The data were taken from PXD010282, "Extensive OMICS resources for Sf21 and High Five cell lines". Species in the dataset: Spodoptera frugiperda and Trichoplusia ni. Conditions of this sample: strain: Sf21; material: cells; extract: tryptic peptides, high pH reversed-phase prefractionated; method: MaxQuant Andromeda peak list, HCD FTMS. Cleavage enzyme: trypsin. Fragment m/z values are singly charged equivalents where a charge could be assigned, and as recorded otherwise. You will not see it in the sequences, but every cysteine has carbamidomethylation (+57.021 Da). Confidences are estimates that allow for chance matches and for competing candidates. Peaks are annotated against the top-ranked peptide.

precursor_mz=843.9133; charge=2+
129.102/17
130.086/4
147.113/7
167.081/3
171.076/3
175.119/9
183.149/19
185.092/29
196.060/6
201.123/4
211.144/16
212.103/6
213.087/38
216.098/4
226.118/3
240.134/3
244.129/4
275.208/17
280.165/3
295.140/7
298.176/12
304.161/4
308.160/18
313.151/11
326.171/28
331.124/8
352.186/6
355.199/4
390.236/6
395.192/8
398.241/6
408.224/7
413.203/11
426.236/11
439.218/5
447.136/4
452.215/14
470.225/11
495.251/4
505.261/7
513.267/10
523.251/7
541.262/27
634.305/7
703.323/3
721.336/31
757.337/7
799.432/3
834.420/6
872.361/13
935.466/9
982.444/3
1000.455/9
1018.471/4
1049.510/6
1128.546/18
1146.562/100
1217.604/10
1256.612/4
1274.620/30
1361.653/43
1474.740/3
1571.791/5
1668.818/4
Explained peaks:
147.113: y1 +K
275.208: y2 +K
390.236: y3 +D
935.466: y8
1049.510: y9 +N
1146.562: y10 +P
1217.604: y11 +A
1274.620: y12 +G
1361.653: y13 +S
1474.740: y14 +L
1571.791: y15 +P
213.087: b2 +DP
326.171: b3 +L
413.203: b4 +S
470.225: b5 +G
541.262: b6 +A
129.102: y1-H2O
130.086: y1-NH3
1128.546: y10-H2O
1256.612: y12-H2O
308.160: b3-H2O
395.192: b4-H2O
452.215: b5-H2O
523.251: b6-H2O
185.092: a2
298.176: a3
513.267: a6
183.149: int. PL-CO
201.123: int. LS
211.144: int. PL
212.103: int. PN
216.098: int. SGA
226.118: int. GAP
244.129: int. DK
313.151: int. SGAP
355.199: int. PLSG
426.236: int. PLSGA
Sequences that fit:
* DPLSGAPNSISEEDKK: 0.99
Modified residues: none; Elemental formula: C70H115N19O29; Calculated mass: 1685.8108 Da; Precursor error: +0.7 ppm; Explained intensity: 76%; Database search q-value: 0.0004; From protein: Aspartate--tRNA ligase, mitochondrial (LOC113495187, A0A7E5VMU3); Residues: 607-622; Species: Trichoplusia ni; Neutral mass: 1685.812 Da; Residues whose order the peaks leave open: S9-E13